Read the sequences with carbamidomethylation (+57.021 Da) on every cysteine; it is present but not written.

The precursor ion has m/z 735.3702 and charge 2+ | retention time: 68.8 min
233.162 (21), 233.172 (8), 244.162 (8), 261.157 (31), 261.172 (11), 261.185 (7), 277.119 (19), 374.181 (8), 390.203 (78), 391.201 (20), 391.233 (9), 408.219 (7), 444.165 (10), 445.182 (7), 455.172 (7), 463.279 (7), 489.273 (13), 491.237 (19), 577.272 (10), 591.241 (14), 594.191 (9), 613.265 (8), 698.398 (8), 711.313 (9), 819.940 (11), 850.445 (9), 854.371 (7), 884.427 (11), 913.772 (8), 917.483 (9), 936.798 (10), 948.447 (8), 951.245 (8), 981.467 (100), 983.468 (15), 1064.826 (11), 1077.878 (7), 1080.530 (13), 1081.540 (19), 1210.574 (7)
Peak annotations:
y2 244.162
y3 391.233
y6 884.427
y7 981.467
y7++ 491.237
y8 1080.530
b2 261.157
b3 390.203
b4 489.273
a2 233.162
int(FE) 277.119
int(CFF) 455.172
int(PWCF) 591.241
Rank 1: IFEVPWCFFPK (0.99)
Calculated monoisotopic mass: 1468.7213 Da | Precursor error: +3.1 ppm | Explained intensity: 57% | Bonds covered: 6 of 10 | Protein: Trefoil factor 2 (TFF2, Q03403) | Position in protein: 112-122 | Termini: one end was not made by the enzyme | Order not fixed by the main ion series: I1-F2, W6-F8, P10-K11

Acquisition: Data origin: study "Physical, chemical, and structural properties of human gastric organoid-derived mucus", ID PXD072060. Organisms in this study: Homo sapiens and Sus scrofa domesticus. The proteins underwent trypsin digestion. Instrument used: Bruker Daltonics timsTOF series.